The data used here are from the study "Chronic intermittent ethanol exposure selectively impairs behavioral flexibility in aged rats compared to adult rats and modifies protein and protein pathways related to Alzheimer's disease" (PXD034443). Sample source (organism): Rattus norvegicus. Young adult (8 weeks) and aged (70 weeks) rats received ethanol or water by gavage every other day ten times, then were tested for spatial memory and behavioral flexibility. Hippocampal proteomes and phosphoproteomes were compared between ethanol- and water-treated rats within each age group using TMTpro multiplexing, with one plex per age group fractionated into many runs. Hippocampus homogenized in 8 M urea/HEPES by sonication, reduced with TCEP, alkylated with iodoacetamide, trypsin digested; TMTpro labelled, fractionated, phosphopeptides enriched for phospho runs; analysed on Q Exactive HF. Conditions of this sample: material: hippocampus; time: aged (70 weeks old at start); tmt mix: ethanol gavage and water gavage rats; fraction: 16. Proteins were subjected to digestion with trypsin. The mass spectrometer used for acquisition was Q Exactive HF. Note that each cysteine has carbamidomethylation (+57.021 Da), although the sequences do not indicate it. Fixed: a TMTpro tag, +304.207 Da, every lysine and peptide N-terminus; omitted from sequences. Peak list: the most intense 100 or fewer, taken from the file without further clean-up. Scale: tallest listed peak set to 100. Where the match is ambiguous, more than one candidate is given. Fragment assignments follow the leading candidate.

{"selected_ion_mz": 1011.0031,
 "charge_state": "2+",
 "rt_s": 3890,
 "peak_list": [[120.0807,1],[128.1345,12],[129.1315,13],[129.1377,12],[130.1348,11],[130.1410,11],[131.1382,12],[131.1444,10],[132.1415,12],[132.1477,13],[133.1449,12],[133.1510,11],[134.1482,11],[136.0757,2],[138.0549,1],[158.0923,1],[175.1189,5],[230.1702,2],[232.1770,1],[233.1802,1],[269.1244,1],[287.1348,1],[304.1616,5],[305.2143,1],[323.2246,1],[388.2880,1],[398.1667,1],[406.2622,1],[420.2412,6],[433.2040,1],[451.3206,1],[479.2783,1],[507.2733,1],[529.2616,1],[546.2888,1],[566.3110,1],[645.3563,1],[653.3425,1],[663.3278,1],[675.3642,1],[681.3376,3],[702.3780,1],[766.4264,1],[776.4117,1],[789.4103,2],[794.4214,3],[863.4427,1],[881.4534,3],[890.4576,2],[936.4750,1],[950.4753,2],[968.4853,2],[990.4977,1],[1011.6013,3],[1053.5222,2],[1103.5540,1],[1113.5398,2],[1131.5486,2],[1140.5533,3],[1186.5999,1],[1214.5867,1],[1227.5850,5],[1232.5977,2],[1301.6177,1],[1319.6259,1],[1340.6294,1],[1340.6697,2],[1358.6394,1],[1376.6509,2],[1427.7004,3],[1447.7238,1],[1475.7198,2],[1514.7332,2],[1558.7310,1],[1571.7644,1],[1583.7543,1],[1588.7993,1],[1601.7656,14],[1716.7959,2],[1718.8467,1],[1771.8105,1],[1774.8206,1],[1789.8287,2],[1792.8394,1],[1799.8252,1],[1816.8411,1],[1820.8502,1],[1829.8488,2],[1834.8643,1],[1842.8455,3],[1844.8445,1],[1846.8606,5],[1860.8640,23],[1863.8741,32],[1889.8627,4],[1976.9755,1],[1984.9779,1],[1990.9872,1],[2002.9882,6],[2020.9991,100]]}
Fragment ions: 175.1189 y1 +R, 304.1616 y2 +E, 433.2040 y3 +E, 546.2888 y4 +L, 645.3563 y5 +V, 702.3780 y6 +G, 789.4103 y7 +S, 890.4576 y8 +T, 1053.5222 y9 +Y, 1140.5533 y10 +S, 1227.5850 y11 +S, 1340.6697 y12 +L, 1427.7004 y13 +S, 1514.7332 y14 +S, 1601.7656 y15 +S, 420.2412 b1 +D, 507.2733 b2 +S, 681.3376 b4 +SS, 794.4214 b5 +L, 881.4534 b6 +S, 968.4853 b7 +S, 1131.5486 b8 +Y, 1232.5977 b9 +T, 1319.6259 b10 +S, 1376.6509 b11 +G, 1475.7198 b12 +V, 1588.7993 b13 +L, 158.0923 y1-NH3, 287.1348 y2-NH3, 529.2616 y4-NH3, 1583.7543 y15-H2O, 663.3278 b4-H2O, 776.4117 b5-H2O, 863.4427 b6-H2O, 950.4753 b7-H2O, 1113.5398 b8-H2O, 1214.5867 b9-H2O, 1301.6177 b10-H2O, 1358.6394 b11-H2O, 479.2783 a2, 566.3110 a3, 653.3425 a4, 766.4264 a5, 1103.5540 a8, 1447.7238 a12, 2020.9991 parent, 136.0757 Imm-Y, 305.2143 whole tag, 128.1345 tag reporter, 129.1315 tag reporter, 129.1377 tag reporter, 130.1348 tag reporter, 130.1410 tag reporter, 131.1382 tag reporter, 131.1444 tag reporter, 132.1415 tag reporter, 132.1477 tag reporter, 133.1449 tag reporter, 133.1510 tag reporter, 134.1482 tag reporter
Call: DSSSLSSYTSGVLEER
Match confidence: almost certain
Also possible: none in contention
Matched intensity: 76% | Cleavages seen: 15 of 15 | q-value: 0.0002 | Source protein: CDC42 effector protein (Rho GTPase binding) 4 (Predicted), isoform CRA_a (Cdc42ep4, A0A8I5Y758) | Species: Rattus norvegicus | Order taken from the database: none